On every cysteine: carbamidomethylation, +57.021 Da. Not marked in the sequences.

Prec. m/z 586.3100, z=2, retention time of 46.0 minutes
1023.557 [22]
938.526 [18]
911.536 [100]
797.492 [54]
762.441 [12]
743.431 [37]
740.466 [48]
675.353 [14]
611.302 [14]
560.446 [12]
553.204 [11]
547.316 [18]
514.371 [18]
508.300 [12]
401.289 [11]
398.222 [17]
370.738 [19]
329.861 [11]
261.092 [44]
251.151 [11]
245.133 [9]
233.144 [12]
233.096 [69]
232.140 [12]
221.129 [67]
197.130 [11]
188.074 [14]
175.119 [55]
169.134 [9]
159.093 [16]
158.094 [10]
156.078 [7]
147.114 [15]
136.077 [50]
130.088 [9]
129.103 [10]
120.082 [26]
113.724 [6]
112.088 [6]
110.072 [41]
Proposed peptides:
- MENGPELILR 99%
Mods: none; Chemical formula: C50H86N14O16S; Calculated monoisotopic mass: 1170.6067 Da; Mass error: -1.1 ppm; Intensity explained: 48%; Cleavages seen: 6 of 9; From protein: Branched-chain-amino-acid aminotransferase, mitochondrial (BCAT2, O15382); Residues: 362-371; Organism: Homo sapiens; Neutral mass: 1170.605 Da
Ions assigned:
1023.557 [22] y9-NH3
938.526 [18] n/a
911.536 [100] y8
797.492 [54] y7
762.441 [12] n/a
743.431 [37] n/a
740.466 [48] y6
675.353 [14] n/a
611.302 [14] n/a
560.446 [12] n/a
553.204 [11] n/a
547.316 [18] n/a
514.371 [18] y4
508.300 [12] n/a
401.289 [11] y3
398.222 [17] n/a
370.738 [19] y6++
329.861 [11] n/a
261.092 [44] b2
251.151 [11] n/a
245.133 [9] n/a
233.144 [12] n/a
233.096 [69] a2
232.140 [12] n/a
221.129 [67] n/a
197.130 [11] n/a
188.074 [14] n/a
175.119 [55] y1
169.134 [9] n/a
159.093 [16] n/a
158.094 [10] y1-NH3
156.078 [7] n/a
147.114 [15] n/a
136.077 [50] n/a
130.088 [9] n/a
129.103 [10] n/a
120.082 [26] n/a
113.724 [6] n/a
112.088 [6] immonium R-NH3
110.072 [41] n/a

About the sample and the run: Sample: Homo sapiens. Fragmentation mode: HCD.